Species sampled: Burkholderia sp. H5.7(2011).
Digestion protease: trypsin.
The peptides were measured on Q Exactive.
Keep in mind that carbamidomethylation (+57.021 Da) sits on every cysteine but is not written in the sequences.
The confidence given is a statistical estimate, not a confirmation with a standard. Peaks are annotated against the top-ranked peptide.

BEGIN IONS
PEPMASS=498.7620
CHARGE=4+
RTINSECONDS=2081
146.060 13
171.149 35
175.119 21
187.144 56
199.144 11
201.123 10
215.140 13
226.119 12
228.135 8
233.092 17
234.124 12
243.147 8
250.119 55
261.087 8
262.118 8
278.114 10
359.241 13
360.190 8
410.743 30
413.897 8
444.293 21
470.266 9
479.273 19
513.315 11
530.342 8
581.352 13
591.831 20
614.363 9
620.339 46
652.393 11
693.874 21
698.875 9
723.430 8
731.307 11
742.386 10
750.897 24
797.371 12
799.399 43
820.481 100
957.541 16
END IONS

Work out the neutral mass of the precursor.
Using (m/z − 1.00728) × 4, the mass is 1991.019 Da.

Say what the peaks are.
175.119 [y1]; 444.293 [y4]; 581.352 [y5]; 652.393 [y6]; 723.430 [y7]; 820.481 [y8]; 410.743 [y8++]; 957.541 [y9]; 479.273 [y9++]; 591.831 [y11++]; 620.339 [y12++]; 413.897 [y12+++]; 693.874 [y13++]; 750.897 [y14++]; 278.114 [b2]; 742.386 [y14-NH3++]; 261.087 [b2-NH3]; 250.119 [a2]; 187.144 [int TL-CO]; 215.140 [int TL]; 226.119 [int PQ]; 228.135 [int LN]; 234.124 [int NF-CO]; 262.118 [int NF]

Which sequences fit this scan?
NYTLNFGPQHPAAHGVLR (confidence 0.99)

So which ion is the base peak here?
That's y8 at m/z 820.481, in other words the last 8 residues (PAAHGVLR), charge 1+.